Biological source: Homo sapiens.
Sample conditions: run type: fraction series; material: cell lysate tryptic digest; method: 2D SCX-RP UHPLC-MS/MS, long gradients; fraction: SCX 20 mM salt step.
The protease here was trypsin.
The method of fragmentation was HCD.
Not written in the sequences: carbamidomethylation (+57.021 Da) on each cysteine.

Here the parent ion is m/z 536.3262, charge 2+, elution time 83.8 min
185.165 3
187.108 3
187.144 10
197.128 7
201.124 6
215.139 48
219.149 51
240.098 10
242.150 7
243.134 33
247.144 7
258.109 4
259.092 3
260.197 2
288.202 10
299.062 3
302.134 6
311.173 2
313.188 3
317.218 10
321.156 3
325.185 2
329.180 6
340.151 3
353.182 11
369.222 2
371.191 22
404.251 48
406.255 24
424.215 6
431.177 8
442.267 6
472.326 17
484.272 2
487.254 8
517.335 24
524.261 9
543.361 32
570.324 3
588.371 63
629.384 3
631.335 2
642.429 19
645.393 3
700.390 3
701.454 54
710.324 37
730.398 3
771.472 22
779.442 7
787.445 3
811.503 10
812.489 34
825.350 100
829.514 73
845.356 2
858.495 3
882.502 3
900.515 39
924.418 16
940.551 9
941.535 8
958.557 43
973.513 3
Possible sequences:
  IQ(deam)QLAISGLK (very strong)
Modifications: deamidation on Q2 | Precursor mass error: +4.0 ppm | Bonds covered: 8 of 9 | Neutral mass: 1070.638 Da
Assigned peaks:
m/z 201.124: internal IS
m/z 215.139: a(2)
m/z 242.150: internal QL
m/z 243.134: b(2)
m/z 258.109: internal Q(deam)Q
m/z 260.197: y(2)
m/z 313.188: internal QLA
m/z 317.218: y(3)
m/z 329.180: internal AISG
m/z 353.182: b(3)-18
m/z 371.191: b(3)
m/z 404.251: y(4)
m/z 406.255: y(8)-18^2+
m/z 484.272: b(4)
m/z 517.335: y(5)
m/z 588.371: y(6)
m/z 701.454: y(7)
m/z 811.503: y(8)-18
m/z 812.489: y(8)-17
m/z 829.514: y(8)
m/z 940.551: y(9)-18
m/z 941.535: y(9)-17
m/z 958.557: y(9)